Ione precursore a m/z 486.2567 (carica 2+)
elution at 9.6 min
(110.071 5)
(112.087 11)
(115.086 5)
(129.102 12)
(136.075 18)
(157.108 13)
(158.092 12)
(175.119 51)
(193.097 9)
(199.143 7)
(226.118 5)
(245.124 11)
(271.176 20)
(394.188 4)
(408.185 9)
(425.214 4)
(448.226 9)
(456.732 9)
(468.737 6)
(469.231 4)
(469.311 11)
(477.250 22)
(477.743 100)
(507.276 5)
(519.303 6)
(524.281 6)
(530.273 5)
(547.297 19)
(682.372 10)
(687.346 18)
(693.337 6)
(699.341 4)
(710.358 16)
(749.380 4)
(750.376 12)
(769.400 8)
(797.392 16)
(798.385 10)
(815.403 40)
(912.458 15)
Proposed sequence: RQYVYSR (firm)
Molecular formula: C43H66N14O12 | Calculated mass: 970.4985 Da | Mass error: +0.4 ppm | Intensity explained: 73% | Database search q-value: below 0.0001 | Residues the ladder does not order: none
Labelled peaks: 112.087 = imm(R-NH3), 136.075 = imm(Y), 157.108 = y1-H2O+, 158.092 = y1-NH3+, 175.119 = y1+, 245.124 = y2-NH3+, 408.185 = y3-NH3+, 425.214 = y3+, 448.226 = b3+, 477.250 = precursor-H2O++, 477.743 = precursor-NH3++, 519.303 = a4+, 524.281 = y4+, 530.273 = b4-NH3+, 547.297 = b4+, 687.346 = y5+, 693.337 = b5-NH3+, 710.358 = b5+, 769.400 = a6+, 797.392 = b6+, 798.385 = y6-NH3+, 815.403 = y6+

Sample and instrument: Source species: Akkermansia muciniphila ATCC BAA-835. Sample details: strain: MucT (ATCC BAA-835); material: cells; medium: basal medium; treatment: vehicle control; time: 21 h. Cleavage enzyme: trypsin. The fragmentation method was HCD, and the measurements were made on Orbitrap Exploris 480.